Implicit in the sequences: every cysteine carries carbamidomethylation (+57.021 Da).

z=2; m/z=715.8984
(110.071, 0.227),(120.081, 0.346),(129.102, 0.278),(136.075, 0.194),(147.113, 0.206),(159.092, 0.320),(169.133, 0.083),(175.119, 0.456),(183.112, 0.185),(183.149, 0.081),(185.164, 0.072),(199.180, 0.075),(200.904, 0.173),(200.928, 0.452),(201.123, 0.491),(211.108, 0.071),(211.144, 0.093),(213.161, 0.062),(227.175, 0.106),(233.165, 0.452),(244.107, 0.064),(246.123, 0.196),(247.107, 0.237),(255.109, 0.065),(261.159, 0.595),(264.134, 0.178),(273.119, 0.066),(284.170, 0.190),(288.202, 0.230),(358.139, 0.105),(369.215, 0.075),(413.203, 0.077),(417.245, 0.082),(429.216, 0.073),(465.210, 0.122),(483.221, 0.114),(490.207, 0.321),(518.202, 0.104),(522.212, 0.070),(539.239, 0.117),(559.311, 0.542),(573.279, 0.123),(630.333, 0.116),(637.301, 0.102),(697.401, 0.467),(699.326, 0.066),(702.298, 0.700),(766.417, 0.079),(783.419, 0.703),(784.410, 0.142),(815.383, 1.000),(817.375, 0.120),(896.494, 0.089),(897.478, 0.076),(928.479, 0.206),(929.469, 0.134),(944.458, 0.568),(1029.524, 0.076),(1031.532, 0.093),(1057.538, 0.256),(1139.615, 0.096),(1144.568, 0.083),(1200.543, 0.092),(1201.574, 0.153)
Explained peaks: 147.11 is y1 +K | 559.31 is y5 | 944.46 is y9 | 1057.54 is y10 +L | 261.16 is b2 +LF | 129.10 is y1-H2O | 784.41 is b7-NH3 | 233.17 is a2 | 413.20 is internal PISD | 120.08 is imm(F)
Rank 1: LFILADQAPISDK [strong]
Modified residues: none
Calculated mass: 1429.7817 Da
Error: +0.4 ppm
Share of listed intensity explained: 25%
Backbone bonds with an ion: 5 of 12
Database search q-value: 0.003
Protein: leucine--tRNA ligase (LOC552532, A0A7M7M194)
Position in protein: 550-562
Organism: Apis mellifera
Observed mass: 1429.782 Da
Stretches of unproven order: L1-F2, A5-A8, P9-D12

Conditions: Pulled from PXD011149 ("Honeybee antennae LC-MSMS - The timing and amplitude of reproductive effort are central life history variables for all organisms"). Material from Apis mellifera was analysed. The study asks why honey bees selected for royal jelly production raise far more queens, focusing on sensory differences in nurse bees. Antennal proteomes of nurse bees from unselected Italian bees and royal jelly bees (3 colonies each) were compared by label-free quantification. Digestion: trypsin. Data acquired on Q Exactive.